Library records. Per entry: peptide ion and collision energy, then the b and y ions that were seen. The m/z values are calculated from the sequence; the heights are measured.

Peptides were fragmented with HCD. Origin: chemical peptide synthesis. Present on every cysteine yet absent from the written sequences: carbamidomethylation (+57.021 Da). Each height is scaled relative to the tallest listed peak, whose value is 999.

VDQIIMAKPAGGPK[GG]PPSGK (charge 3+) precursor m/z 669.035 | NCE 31
147.113	50	y1
204.134	60	y2
215.103	190	b2
243.140	20	y5^2
291.166	20	y3
343.161	839	b3
388.219	60	y4
412.735	120	y7^2
441.246	30	y8^2
456.245	240	b4
469.756	30	y9^2
485.272	799	y5
553.801	330	y11^2
569.329	60	b5
617.849	260	y12^2
653.367	300	y13^2
718.888	619	y14^2
727.410	40	y6
775.430	999	y15^2
824.462	60	y7
831.972	350	y16^2
896.001	50	y17^2
938.505	110	y9
953.514	170	y18^2
1009.543	60	y10
1106.595	799	y11
1305.727	30	y13

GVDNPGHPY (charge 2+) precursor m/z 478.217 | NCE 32
157.097	430	b2
182.081	30	y1
272.124	190	b3
279.134	490	y2
285.637	150	y5^2
342.659	10	y6^2
386.167	30	b4
416.193	130	y3
473.214	100	y4
570.267	999	y5
677.300	40	b7
684.310	150	y6
799.337	420	y7

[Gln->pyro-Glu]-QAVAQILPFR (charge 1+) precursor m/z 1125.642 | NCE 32
175.119	210	y1
282.145	40	b3
353.182	160	b4
419.240	310	y3
481.241	739	b5
532.324	120	y4
594.325	999	b6
707.409	190	b7
773.467	30	y6
844.504	40	y7
943.572	30	y8

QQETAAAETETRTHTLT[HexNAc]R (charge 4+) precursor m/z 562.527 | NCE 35
175.119	130	y1
257.124	50	b2
487.215	30	b4
558.252	30	b5
563.952	30	y13^3
592.330	70	y3
594.820	370	y8^2
629.289	70	b6
659.341	270	y9^2
664.327	190	y16^3
693.378	110	y4
709.865	999	y10^2
774.387	779	y11^2
809.905	809	y12^2
830.437	150	y5
845.424	450	y13^2
880.942	170	y14^2
931.484	80	y6